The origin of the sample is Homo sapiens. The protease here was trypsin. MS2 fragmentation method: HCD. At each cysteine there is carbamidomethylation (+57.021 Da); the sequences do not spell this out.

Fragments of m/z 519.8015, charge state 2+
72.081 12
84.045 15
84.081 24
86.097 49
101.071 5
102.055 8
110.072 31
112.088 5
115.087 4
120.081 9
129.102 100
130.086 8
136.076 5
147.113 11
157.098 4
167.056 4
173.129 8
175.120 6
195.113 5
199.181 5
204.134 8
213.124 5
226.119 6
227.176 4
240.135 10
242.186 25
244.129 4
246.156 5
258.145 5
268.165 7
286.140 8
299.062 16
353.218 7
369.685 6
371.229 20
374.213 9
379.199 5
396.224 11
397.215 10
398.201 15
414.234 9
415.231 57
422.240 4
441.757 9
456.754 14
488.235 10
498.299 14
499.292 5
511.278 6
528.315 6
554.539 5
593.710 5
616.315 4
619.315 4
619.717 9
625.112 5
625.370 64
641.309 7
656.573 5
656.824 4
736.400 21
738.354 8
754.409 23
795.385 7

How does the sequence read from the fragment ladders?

Precursor record: m/z 519.8015 | charge 2+ | neutral mass 1037.588 Da.

y series, reading in from the C-terminus, initial value water plus a proton (19.018):
y1 147.113: +128.095 = K
y2 204.134: +57.021 = G
y4 415.231: +211.097 = a gap consistent with N + P
y5 528.315: +113.084 = L/I
y6 625.370: +97.055 = P
y7 754.409: +129.039 = E
Gap from the last y ion to MH+: 284.19 = a gap consistent with K + R

b series, reading in from the N-terminus, initial value a proton (1.007):
b? 157.098: +156.091 = a gap consistent with R, or G + V
b? 414.234: +257.136 = a gap consistent with A + W, or E + K, or R + T

Across the two ladders, b 157.098 to the complement of y 754.409: 128.10 = K

So far the sequence reads {156.091}KEPL{211.097}GK, with masses in place of the unread parts. I and L are not distinguished.

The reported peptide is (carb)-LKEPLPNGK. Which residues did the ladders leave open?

- (carb)-L: calculated 156.090, observed 156.091
- PN: calculated 211.096, observed 211.097
Its calculated mass is 1037.587 Da, and the precursor gives 1037.588.

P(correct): 0.99
Annotated peaks: 147.11: y1 +K | 204.13: y2 +G | 415.23: y4 +PN | 528.32: y5 +L | 625.37: y6 +P | 754.41: y7 +E | 441.76: y8++ +K | 157.10: b1 +(carb)-L | 414.23: b3 +KE | 130.09: y1-NH3 | 398.20: y4-NH3 | 736.40: y7-H2O | 268.17: b2-NH3 | 396.22: b3-H2O | 129.10: a1 | 240.14: internal KE-H2O | 258.15: internal KE | 422.24: internal PLPN | 84.05: immonium E-H2O | 84.08: immonium K-NH3 | 86.10: immonium L/I | 102.06: immonium E